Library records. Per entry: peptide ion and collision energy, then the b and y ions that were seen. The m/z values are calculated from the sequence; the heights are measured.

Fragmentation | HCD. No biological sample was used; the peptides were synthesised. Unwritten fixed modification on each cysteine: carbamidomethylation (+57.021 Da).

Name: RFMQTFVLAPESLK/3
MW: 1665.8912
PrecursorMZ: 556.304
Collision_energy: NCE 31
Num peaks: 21
147.113 5 y1
282.142 3 b4++
287.166 21 y5++
322.684 2 y6++
332.665 11 b5++
347.229 12 y3
406.200 6 b6++
435.217 8 b3
455.734 6 b7++
476.271 2 y4
512.276 2 b8++
563.276 21 b4
573.324 100 y5
644.361 68 y6
664.324 72 b5
757.445 98 y7
811.392 75 b6
856.514 35 y8
910.460 51 b7
1003.582 6 y9
1023.544 5 b8

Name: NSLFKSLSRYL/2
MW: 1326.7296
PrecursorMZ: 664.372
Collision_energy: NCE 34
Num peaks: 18
202.082 46 b2
295.165 3 y2
315.166 69 b3
433.758 14 y7++
451.266 5 y3
462.235 7 b4
507.293 19 y8++
517.293 8 b9++
538.298 19 y4
563.835 19 y9++
598.825 5 b10++
607.351 22 y10++
651.382 22 y5
677.362 5 b6
738.414 100 y6
866.509 66 y7
1013.578 71 y8
1126.662 10 y9

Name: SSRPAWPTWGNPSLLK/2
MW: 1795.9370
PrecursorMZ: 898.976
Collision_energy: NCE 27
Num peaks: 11
147.113 50 y1
260.197 50 y2
331.172 50 b3
557.366 75 y5
685.342 75 b6
825.923 25 b15++
1069.521 25 b9
1112.610 50 y10
1240.586 100 b11
1466.779 25 y13
1537.755 50 b14

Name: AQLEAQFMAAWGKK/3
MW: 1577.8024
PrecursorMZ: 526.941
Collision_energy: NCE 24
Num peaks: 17
147.113 2 y1
200.103 31 b2
313.187 4 b3
332.229 2 y3
442.230 2 b4
518.309 3 y4
533.779 2 y9++
569.297 14 y10++
589.346 4 y5
633.819 24 y11++
660.383 9 y6
690.361 100 y12++
754.390 3 y13++
788.394 2 b7
791.423 5 y7
938.492 6 y8
1137.587 3 y10

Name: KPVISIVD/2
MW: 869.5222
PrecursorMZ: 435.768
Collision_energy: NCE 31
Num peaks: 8
134.045 30 y1
226.155 4 b2
233.113 18 y2
325.223 8 b3
438.307 13 b4
525.340 32 b5
638.424 100 b6
737.492 10 b7

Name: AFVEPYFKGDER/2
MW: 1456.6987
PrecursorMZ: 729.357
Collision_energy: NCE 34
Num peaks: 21
175.119 12 y1
219.113 67 b2
304.162 62 y2
318.181 19 b3
376.190 4 y6++
419.188 1 y3
447.224 4 b4
457.722 5 y7++
476.210 13 y4
506.248 28 y8++
544.277 2 b5
570.770 2 y9++
604.305 13 y5
620.304 2 y10++
751.373 20 y6
854.408 2 b7
914.437 14 y7
1011.489 100 y8
1140.532 21 y9
1154.552 2 b10
1239.600 12 y10

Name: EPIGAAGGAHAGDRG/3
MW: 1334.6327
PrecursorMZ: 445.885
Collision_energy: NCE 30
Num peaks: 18
227.103 2 b2
232.140 6 y2
306.646 20 y6++
342.165 4 y7++
370.675 10 y8++
399.186 40 y9++
404.189 15 y4
434.705 71 y10++
470.223 26 y11++
475.226 25 y5
498.734 100 y12++
555.276 16 y13++
612.285 16 y6
683.322 4 y7
740.343 5 y8
797.365 13 y9
868.402 5 y10
996.461 2 y12

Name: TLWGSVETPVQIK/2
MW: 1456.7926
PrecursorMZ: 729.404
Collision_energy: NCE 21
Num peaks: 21
147.113 4 y1
215.139 13 b2
260.197 5 y2
388.255 3 y3
401.218 11 b3
458.240 8 b4
545.272 4 b5
584.377 16 y5
622.338 100 y11++
644.340 5 b6
678.880 2 y12++
685.424 14 y6
773.383 4 b7
814.467 24 y7
874.430 4 b8
913.535 9 y8
1000.567 9 y9
1057.589 23 y10
1198.610 1 b11
1243.668 10 y11
1311.694 1 b12

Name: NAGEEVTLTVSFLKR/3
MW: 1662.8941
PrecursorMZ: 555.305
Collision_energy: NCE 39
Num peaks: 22
175.119 67 y1
186.087 46 b2
243.109 5 b3
282.187 4 y4++
303.214 11 y2
325.703 8 y5++
372.151 5 b4
375.237 5 y6++
416.298 16 y3
425.761 11 y7++
482.303 7 y8++
501.194 3 b5
532.827 5 y9++
563.366 26 y4
582.361 6 y10++
650.398 100 y5
749.467 60 y6
850.515 100 y7
963.599 44 y8
1064.646 72 y9
1163.715 14 y10
1292.757 4 y11